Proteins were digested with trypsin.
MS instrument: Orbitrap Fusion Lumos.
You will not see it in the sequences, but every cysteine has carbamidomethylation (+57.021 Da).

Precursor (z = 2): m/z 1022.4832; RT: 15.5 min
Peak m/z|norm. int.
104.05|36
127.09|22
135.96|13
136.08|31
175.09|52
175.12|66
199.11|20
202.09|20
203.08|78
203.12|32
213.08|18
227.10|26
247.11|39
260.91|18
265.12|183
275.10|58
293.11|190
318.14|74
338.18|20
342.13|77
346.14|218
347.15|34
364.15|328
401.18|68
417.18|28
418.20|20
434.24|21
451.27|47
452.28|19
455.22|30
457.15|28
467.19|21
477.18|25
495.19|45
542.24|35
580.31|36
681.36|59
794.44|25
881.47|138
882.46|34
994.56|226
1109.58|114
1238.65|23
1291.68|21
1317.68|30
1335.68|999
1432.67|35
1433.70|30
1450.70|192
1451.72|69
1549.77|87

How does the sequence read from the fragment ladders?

From precursor m/z 1022.4832 and charge 2+, the neutral mass comes to 2042.952 Da.

Starting from water plus a proton (19.018), the y series reads from the C-terminus:
y1 175.12: +156.10 = R
y2 338.18: +163.06 = Y
y3 451.27: +113.09 = L/I
y4 580.31: +129.04 = E
y5 681.36: +101.05 = T
y6 794.44: +113.08 = L/I
y7 881.47: +87.03 = S
y8 994.56: +113.09 = L/I
y9 1109.58: +115.02 = D
y11 1335.68: +226.10 = a gap that fits E + P (order open)
y12 1450.70: +115.02 = D
y13 1549.77: +99.07 = V
Last y ion to whole peptide (MH+): 494.19 = unidentified residues

b ions: N-terminus first, starting mass one proton (1.007):
b2 293.11: +292.10 = a gap that fits E + Y (order open)
b3 364.15: +71.04 = A
b4 495.19: +131.04 = M

What the steps support is <gap 292.10>AMVD<gap 226.10>DLSLTELYR; they leave the rest open. I and L are not distinguished.

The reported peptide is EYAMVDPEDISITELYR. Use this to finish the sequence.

EY accounts for the 292.10 gap (calc. 292.106).
PE accounts for the 226.10 gap (calc. 226.095).
The whole peptide comes to 2042.951 Da, against 2042.952 measured.

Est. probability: 0.99
Ions assigned: 1335.68 -> y11, 364.15 -> b3, 994.56 -> y8, 346.14 -> b3-H2O, 1450.70 -> y12, 293.11 -> b2, 265.12 -> a2, 881.47 -> y7, 1109.58 -> y9, 1549.77 -> y13, 203.08 -> int. AM, 342.13 -> int. DPE, 175.12 -> y1, 681.36 -> y5, 275.10 -> b2-H2O, 175.09 -> int. AM-CO, 451.27 -> y3, 495.19 -> b4, 104.05 -> immonium M, 580.31 -> y4, 542.24 -> int. PEDIS, 1432.67 -> y12-H2O, 136.08 -> immonium Y, 1317.68 -> y11-H2O, 1433.70 -> y12-NH3, 457.15 -> int. DPED, 417.18 -> int. AMVD, 227.10 -> int. PE, 794.44 -> y6, 477.18 -> b4-H2O, 1238.65 -> y10, 467.19 -> a4, 434.24 -> y3-NH3, 199.11 -> int. PE-CO, 338.18 -> y2, 213.08 -> int. DP